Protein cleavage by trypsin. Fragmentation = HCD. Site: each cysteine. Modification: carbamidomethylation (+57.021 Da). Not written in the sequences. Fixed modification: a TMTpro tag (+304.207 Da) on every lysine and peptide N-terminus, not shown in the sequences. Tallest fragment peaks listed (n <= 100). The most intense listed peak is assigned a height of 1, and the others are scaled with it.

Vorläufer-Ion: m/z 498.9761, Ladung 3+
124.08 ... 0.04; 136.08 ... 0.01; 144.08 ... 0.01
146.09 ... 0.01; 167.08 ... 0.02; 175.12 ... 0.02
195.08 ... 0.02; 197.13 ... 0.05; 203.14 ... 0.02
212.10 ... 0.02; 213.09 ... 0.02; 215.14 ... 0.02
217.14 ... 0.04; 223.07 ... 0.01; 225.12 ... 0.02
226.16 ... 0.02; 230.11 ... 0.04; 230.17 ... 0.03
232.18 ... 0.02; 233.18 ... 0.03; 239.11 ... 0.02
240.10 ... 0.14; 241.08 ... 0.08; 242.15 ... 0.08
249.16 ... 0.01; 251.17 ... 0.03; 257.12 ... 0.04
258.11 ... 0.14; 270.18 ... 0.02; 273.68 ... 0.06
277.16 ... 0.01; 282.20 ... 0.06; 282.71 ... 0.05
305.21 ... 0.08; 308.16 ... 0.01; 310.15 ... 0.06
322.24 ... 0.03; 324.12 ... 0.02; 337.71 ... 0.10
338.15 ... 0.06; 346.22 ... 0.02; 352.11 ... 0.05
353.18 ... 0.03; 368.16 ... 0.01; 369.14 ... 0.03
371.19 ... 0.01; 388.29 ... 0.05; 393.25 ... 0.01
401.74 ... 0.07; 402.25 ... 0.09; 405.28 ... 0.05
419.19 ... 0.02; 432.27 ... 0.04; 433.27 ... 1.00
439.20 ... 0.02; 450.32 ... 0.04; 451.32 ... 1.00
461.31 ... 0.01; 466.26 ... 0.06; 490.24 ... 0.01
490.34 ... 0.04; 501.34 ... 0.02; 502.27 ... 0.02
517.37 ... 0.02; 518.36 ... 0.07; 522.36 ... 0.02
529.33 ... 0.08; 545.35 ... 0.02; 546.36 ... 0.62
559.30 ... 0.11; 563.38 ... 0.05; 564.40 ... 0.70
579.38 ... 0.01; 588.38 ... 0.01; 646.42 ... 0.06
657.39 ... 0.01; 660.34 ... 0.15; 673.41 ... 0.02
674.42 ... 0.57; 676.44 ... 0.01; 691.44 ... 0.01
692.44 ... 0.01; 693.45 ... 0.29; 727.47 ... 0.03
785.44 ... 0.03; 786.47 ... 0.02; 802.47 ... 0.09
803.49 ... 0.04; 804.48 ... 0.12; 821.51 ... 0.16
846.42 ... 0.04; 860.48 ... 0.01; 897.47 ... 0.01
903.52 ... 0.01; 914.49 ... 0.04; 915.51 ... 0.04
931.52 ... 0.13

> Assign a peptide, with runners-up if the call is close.
- QLQQELK | 0.99

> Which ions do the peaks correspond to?
226.16: y1++
230.11: int. QE-CO
240.10: int. QE-H2O
242.15: int. LQ
257.12: int. QQ
258.11: int. QE
282.71: y2++
305.21: cleaved tag
353.18: int. QEL-H2O
371.19: int. QEL
402.25: y4-H2O++
405.28: a1
433.27: b1
451.32: y1
518.36: a2
529.33: b2-NH3
546.36: b2
564.40: y2
646.42: a3
657.39: b3-NH3
674.42: b3
693.45: y3
802.47: b4
803.49: y4-H2O
804.48: y4-NH3
821.51: y4
903.52: a5
914.49: b5-NH3
931.52: b5